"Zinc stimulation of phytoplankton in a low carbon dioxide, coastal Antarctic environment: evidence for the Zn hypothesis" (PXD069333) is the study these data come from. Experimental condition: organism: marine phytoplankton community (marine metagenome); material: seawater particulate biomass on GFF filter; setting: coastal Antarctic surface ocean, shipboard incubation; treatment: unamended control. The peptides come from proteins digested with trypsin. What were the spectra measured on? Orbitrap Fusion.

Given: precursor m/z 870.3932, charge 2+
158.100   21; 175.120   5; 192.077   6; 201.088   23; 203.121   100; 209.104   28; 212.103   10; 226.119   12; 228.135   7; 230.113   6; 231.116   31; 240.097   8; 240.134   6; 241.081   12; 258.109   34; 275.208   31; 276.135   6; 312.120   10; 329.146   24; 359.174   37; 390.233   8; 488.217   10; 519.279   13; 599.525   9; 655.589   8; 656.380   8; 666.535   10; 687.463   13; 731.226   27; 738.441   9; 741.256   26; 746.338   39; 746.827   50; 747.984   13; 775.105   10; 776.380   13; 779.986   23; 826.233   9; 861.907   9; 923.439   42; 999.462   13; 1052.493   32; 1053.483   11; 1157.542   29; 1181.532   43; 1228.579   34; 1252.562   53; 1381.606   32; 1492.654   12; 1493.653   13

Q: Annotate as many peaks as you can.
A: y2 = 275.21 | y3 = 390.23 | y4 = 519.28 | y6 = 776.38 | y7 = 923.44 | y8 = 1052.49 | y9 = 1181.53 | y10 = 1252.56 | y11 = 1381.61 | b2 = 231.12 | b3 = 359.17 | b4 = 488.22 | y12-NH3 = 1492.65 | y12-H2O++ = 746.34 | y12-NH3++ = 746.83 | a2 = 203.12 | internal-EA = 201.09 | internal-VQ = 228.14 | internal-QE-CO = 230.11 | internal-QE-H2O = 240.10 | internal-QE = 258.11 | internal-FQ = 276.14 | internal-QEA = 329.15 | y12-NH3 iso1 = 1493.65

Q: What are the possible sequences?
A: MVQEAEEFQEEDKK
Posterior probability: 0.99

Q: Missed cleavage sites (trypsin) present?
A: Cleavage did not occur after K13; the total is 1.